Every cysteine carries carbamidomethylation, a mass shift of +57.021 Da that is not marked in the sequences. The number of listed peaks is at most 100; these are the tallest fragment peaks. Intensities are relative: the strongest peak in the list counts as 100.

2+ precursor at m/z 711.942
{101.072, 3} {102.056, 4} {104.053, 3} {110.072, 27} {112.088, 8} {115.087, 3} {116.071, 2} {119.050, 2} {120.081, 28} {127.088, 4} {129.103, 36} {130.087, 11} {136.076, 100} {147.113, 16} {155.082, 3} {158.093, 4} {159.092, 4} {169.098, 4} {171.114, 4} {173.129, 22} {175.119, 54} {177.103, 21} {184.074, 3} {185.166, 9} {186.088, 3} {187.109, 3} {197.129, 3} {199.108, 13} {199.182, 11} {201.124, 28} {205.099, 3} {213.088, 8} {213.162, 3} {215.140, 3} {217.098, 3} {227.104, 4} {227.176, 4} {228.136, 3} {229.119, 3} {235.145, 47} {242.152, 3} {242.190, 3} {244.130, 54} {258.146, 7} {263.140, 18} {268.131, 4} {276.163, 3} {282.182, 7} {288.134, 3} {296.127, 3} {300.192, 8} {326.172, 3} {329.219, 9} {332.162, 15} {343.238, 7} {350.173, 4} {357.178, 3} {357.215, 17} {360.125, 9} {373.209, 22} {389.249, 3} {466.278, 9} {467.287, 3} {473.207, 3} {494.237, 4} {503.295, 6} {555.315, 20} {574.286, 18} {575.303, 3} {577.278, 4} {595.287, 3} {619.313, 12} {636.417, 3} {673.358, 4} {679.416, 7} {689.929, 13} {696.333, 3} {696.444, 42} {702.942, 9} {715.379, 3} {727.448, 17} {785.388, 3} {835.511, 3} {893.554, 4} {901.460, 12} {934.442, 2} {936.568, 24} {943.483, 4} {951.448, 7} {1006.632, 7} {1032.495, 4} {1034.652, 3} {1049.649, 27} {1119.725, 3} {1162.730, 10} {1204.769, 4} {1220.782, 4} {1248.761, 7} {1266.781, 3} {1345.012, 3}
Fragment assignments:
m/z 175.119: y1 +R
m/z 276.163: y2 +T
m/z 389.249: y3 +L
m/z 696.444: y6 +PPL
m/z 244.130: b3 +SGV
m/z 357.215: b4 +I
m/z 727.448: b7 +LTR
m/z 1034.652: b10 +PPL
m/z 1248.761: b12 +LT
m/z 158.093: y1-NH3
m/z 679.416: y6-NH3
m/z 835.511: y7-NH3
m/z 936.568: y8-NH3
m/z 1049.649: y9-NH3
m/z 1162.730: y10-NH3
m/z 329.219: a4
m/z 1220.782: a12
m/z 702.942: precursor-H2O 2+
m/z 112.088: imm(R-NH3)
Best match: SGVILTRPPLLTR (0.99)
Molecular formula: C64H115N19O17
Share of listed intensity explained: 29%
Cleavages seen: 6 of 12
From protein: Large ribosomal subunit protein mL46 (mrpl17, Q7S1Z3)
Organism: Neurospora crassa
Neutral mass: 1421.869 Da
Order not fixed by the main ion series: S1-V3, L5-R7, P8-L10

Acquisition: Sample origin: Neurospora crassa. The sample: strain: FGSC 2489; genotype: wild type; medium: Vogel's salts, pre-grown on 2% sucrose; treatment: D-xylose; dose: 2 mM; time: 2 minute. Peptides were generated by digestion with trypsin. Instrument of acquisition: Q Exactive.